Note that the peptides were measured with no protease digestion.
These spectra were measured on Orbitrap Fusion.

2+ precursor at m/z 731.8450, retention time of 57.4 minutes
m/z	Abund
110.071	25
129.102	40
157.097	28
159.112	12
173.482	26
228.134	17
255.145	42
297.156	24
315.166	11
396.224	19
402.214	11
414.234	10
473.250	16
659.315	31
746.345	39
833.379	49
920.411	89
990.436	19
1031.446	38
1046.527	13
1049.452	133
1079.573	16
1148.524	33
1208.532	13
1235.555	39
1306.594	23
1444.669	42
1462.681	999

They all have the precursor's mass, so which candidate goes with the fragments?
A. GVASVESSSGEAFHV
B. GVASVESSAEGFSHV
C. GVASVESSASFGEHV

A, i.e. GVASVESSSGEAFHV.

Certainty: firm, 99%
What each peak is:
y2	255.145
y3	402.214
y4	473.250
y6	659.315
y7	746.345
y8	833.379
y9	920.411
y10	1049.452
y11	1148.524
y12	1235.555
y13	1306.594
b2	157.097
b3	228.134
b4	315.166
b5	414.234
b11	990.436
b13	1208.532
y10-H2O	1031.446
b4-H2O	297.156
b5-H2O	396.224
a2	129.102
p	1462.681
imm(H)	110.071